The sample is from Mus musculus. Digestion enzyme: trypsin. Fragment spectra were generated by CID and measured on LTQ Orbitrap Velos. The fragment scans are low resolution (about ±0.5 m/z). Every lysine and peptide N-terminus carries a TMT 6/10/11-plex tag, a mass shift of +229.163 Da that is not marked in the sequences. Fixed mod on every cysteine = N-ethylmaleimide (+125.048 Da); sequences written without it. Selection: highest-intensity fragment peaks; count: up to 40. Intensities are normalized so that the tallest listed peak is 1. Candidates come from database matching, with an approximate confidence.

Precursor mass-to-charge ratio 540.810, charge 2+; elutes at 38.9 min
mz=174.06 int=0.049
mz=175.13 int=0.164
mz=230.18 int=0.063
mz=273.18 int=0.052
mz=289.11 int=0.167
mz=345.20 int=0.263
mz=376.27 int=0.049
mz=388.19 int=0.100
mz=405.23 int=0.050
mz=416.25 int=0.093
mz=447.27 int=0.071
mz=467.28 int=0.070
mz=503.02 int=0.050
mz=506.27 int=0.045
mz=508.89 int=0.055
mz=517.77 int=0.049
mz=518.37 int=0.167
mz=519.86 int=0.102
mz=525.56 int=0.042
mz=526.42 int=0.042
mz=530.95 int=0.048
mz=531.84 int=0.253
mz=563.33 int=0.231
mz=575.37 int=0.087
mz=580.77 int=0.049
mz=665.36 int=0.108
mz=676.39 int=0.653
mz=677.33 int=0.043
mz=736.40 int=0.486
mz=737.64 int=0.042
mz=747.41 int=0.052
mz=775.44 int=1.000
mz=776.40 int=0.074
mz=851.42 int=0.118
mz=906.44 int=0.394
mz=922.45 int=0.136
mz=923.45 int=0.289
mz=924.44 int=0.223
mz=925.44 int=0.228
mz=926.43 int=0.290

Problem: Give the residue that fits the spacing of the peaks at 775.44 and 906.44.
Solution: The gap equals 131.00 and corresponds to methionine (M), which has a residue mass of 131.04.

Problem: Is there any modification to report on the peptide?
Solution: No, nothing to report.

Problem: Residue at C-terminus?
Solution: Arginine [R].

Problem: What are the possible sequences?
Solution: {"DAFLVMR": "99%"}

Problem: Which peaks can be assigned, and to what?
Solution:
y1 175.13
y3 405.23
y4 518.37
y5 665.36
y6 736.40
b1 345.20
b2 416.25
b3 563.33
b4 676.39
b5 775.44
b6 906.44
y2-NH3 289.11
a5 747.41
a2 or y3-NH3 388.19
parent-H2O++ 531.84
b4 M+1 677.33
b5 M+1 776.40

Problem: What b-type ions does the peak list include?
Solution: b1, b2, b3, b4, b5 and b6.

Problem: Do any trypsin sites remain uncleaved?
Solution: Missed cleavages: none.